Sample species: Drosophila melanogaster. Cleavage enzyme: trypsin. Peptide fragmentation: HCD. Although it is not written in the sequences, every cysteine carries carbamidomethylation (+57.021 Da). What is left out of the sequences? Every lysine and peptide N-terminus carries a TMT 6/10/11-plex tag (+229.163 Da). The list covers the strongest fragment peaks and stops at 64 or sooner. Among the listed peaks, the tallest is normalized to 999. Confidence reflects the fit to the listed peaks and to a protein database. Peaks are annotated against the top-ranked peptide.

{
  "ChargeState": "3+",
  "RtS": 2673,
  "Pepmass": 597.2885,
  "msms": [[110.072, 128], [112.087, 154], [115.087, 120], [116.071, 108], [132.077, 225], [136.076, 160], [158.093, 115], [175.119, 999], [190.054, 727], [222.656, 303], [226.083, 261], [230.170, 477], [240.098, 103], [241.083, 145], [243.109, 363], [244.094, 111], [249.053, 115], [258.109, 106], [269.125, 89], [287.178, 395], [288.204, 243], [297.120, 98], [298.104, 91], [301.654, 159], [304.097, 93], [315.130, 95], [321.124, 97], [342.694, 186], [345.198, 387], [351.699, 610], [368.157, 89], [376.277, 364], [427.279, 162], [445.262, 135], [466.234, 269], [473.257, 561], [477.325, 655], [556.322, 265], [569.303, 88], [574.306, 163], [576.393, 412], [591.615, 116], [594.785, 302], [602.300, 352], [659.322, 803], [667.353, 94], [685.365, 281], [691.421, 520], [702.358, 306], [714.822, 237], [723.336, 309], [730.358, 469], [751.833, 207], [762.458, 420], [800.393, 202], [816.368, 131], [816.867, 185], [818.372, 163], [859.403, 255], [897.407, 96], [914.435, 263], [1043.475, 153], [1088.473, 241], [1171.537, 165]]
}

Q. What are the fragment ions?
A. 112.087 = Imm-R-NH3; 158.093 = y1-NH3; 175.119 = y1; 222.656 = y3++; 226.083 = int EN-H2O; 230.170 = whole tag; 240.098 = int QE-H2O; 244.094 = int EN; 258.109 = int QE; 287.178 = y4++; 288.204 = y2; 297.120 = int QEG-H2O; 315.130 = int QEG; 342.694 = y5-H2O++; 345.198 = b1; 351.699 = y5++; 427.279 = y3-NH3; 445.262 = a2; 466.234 = y7++; 473.257 = b2; 556.322 = y4-NH3; 574.306 = a3; 591.615 = prec-NH3+++; 594.785 = y10++; 602.300 = b3; 659.322 = b4; 685.365 = y5-NH3; 714.822 = y12-NH3++; 723.336 = y12++; 730.358 = b5; 751.833 = b11++; 800.393 = y6-NH3; 859.403 = b6; 914.435 = y7-NH3; 1043.475 = y8-NH3; 1088.473 = b8; 1171.537 = y10-NH3

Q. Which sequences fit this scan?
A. DQEGAENDEERIR, 99%